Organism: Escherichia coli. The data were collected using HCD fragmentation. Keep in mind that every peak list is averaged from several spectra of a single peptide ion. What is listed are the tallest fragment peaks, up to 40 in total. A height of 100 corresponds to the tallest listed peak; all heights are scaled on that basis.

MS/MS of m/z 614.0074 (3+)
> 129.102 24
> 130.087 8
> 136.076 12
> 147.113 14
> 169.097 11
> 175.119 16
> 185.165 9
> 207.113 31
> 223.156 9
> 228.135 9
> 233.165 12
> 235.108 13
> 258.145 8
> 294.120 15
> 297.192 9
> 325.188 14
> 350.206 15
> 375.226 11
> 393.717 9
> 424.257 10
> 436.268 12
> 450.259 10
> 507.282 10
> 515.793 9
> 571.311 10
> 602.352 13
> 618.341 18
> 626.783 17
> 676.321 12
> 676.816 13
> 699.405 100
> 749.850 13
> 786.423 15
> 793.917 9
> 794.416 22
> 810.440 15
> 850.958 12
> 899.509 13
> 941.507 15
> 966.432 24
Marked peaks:
699.41: y7
129.10: y1-H2O
618.34: b5
941.51: y9
350.21: y7(2+)
786.42: b7
294.12: b2
810.44: y8-NH3
325.19: int. PGGI
147.11: y1
899.51: b8
602.35: y6
375.23: y3
169.10: int. PA
424.26: int. PGGIV
507.28: b9(2+)
450.26: b8(2+)
571.31: b10(2+)
393.72: b7(2+)
228.14: int. LN
258.15: y2-H2O
130.09: y1-NH3
Top hit: (fo)-HQKPVPALNQPGGIVEK
Confidence: probable
Not ruled out: none
Modifications: formylation on the N-terminus; Share of listed intensity explained: 59%; Cleavages seen: 9 of 16; From protein: Large ribosomal subunit protein uL24 (rplX, P60624); Location: 45-61